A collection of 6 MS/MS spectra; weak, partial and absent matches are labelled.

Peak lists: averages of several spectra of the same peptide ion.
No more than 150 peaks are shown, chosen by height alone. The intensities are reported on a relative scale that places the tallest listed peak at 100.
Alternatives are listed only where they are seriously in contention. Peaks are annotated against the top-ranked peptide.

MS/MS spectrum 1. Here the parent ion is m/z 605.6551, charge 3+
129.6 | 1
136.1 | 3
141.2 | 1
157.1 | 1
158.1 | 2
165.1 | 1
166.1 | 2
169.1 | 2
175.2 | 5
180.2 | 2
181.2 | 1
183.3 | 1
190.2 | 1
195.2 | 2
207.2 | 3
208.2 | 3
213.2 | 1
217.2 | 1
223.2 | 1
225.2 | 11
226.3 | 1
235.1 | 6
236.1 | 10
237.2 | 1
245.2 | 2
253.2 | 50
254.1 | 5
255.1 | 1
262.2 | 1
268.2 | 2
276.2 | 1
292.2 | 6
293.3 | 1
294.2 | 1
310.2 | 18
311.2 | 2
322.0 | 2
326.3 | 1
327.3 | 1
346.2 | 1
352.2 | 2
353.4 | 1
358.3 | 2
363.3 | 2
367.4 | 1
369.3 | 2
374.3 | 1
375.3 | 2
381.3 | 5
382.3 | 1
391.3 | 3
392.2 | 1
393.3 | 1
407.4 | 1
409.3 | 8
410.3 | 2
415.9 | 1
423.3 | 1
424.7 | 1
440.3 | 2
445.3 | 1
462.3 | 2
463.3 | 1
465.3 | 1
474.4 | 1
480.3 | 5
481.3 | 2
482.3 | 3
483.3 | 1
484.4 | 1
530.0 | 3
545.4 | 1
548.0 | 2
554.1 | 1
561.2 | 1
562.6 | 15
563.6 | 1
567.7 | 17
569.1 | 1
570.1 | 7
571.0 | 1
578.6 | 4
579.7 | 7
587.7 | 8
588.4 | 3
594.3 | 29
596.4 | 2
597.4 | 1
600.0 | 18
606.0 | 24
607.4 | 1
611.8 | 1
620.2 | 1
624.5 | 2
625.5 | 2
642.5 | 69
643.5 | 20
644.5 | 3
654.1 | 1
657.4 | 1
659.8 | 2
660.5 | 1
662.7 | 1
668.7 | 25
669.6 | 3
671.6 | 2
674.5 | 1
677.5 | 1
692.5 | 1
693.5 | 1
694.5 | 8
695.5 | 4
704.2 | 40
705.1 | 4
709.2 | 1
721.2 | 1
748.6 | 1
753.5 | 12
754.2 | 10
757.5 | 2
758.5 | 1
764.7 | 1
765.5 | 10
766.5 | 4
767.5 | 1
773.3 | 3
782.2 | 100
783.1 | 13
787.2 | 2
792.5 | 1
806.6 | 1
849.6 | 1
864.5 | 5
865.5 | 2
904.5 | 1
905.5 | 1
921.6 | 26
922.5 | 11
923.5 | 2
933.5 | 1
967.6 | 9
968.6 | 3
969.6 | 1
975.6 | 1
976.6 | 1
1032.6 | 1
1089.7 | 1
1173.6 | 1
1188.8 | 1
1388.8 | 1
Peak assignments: 175.2 y1, 225.2 a2, 235.1 b2-H2O, 236.1 b2-NH3, 253.2 b2, 292.2 b3-H2O, 310.2 b3, 381.3 a4, 391.3 b4-H2O, 392.2 b4-H2O isotope, 409.3 b4, 410.3 b4 isotope, 462.3 b5-H2O, 463.3 b5-H2O isotope, 480.3 b5, 481.3 b5 isotope, 530.0 b10^2, 562.6 y10^2, 567.7 y16^3, 600.0 precursor-H2O^3, 625.5 y6-NH3, 642.5 y6, 643.5 y6 isotope, 668.7 y12^2, 704.2 y13^2, 753.5 y14^2, 757.5 y7, 758.5 y7 isotope, 782.2 y15^2, 967.6 y9, 968.6 y9 isotope
Top candidate: DHGVAPDRPLDPAVLSR
ID confidence: near certain
Other candidates: none found
Calculated mass: 1813.9435 Da

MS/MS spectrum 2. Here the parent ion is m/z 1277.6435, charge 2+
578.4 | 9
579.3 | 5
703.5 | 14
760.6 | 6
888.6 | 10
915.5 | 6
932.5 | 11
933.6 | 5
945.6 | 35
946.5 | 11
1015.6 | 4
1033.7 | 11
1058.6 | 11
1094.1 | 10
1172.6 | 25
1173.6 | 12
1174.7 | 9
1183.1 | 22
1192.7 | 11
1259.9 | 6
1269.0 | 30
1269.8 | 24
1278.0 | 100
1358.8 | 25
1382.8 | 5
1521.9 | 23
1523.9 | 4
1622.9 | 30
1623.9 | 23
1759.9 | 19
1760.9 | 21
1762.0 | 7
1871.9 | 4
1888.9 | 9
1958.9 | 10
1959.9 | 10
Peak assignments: 578.4 b6-H2O, 703.5 y7, 888.6 y9, 915.5 b9-NH3, 932.5 b9, 933.6 b9 isotope, 945.6 y10, 946.5 y10 isotope, 1015.6 b10-H2O, 1033.7 b10, 1058.6 y11, 1172.6 y12, 1173.6 y12 isotope, 1269.0 precursor-H2O^2, 1358.8 y13, 1382.8 b12, 1521.9 y14, 1622.9 y15, 1623.9 y15 isotope, 1759.9 y16, 1760.9 y16 isotope, 1958.9 y18, 1959.9 y18 isotope
Top candidate: ATPVNLAQHTYWNLGGQGSGDVLR
ID confidence: very likely
Other candidates: none found
Calculated mass: 2553.2724 Da

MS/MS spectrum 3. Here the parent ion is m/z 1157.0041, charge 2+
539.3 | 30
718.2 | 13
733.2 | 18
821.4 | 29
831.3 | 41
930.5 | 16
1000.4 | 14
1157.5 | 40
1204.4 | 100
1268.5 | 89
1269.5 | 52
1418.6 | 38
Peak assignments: 733.2 y13-H2O^2 or y13-NH3^2, 831.3 b8, 930.5 b9, 1000.4 y8, 1268.5 y11, 1269.5 y11 isotope
Top candidate: AM[Oxidation]AAEIEVVDGPNDEGEM[Oxidation]FTR
ID confidence: toss-up
Other candidates: none found

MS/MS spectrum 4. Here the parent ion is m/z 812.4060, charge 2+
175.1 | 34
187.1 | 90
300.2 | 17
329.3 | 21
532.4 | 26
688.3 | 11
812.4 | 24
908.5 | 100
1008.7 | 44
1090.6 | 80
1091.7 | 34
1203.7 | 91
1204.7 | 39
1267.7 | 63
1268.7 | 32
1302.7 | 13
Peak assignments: 175.1 y1, 187.1 b2, 329.3 a4, 532.4 y4, 688.3 a7, 908.5 y7, 1267.7 y10, 1268.7 y10 isotope
Top candidate: DAAVLM[Oxidation]VNYVDEIR
ID confidence: very likely
Other candidates: none found
Calculated mass: 1622.7974 Da

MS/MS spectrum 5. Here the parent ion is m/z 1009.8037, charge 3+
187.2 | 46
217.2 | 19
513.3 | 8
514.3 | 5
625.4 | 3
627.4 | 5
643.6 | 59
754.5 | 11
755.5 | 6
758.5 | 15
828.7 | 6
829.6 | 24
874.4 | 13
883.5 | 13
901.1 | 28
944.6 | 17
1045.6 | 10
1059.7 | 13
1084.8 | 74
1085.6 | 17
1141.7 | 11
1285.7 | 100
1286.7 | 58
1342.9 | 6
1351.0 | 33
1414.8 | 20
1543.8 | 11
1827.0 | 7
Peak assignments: 187.2 a2, 643.6 y11^2, 758.5 y6, 828.7 y14^2, 829.6 y7, 901.1 y24^3, 944.6 y8, 1059.7 y9, 1084.8 y19^2, 1141.7 y20^2, 1285.7 y11, 1286.7 y11 isotope, 1351.0 y24^2, 1414.8 y12, 1827.0 y16
Top candidate: DVLPFSSNPEN[Deamidated]GNIQEPEDDAHAIYVR
ID confidence: toss-up
Other candidates: DVLPFSSNPENGN[Deamidated]IQEPEDDAHAIYVR - long shot; DVLPFSSNPENGNIQ[Deamidated]EPEDDAHAIYVR - long shot

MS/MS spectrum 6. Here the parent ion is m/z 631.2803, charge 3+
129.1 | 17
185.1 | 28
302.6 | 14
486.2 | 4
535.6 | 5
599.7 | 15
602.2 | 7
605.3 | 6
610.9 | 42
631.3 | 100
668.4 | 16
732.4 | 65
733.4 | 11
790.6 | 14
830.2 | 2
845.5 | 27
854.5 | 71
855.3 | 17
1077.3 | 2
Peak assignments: 185.1 b2, 302.6 y5^2, 486.2 b5, 610.9 y10^2, 668.4 y11^2, 732.4 y13^2, 830.2 y7-H2O, 845.5 y15-H2O^2, 854.5 y15^2
Top candidate: ALEDGADKDEEDSEGRR
ID confidence: very likely
Other candidates: none found
Calculated mass: 1890.8191 Da

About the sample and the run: Organism(s): Zea mays. Fragmentation: HCD. Expect fragment mass errors of up to 0.5 m/z.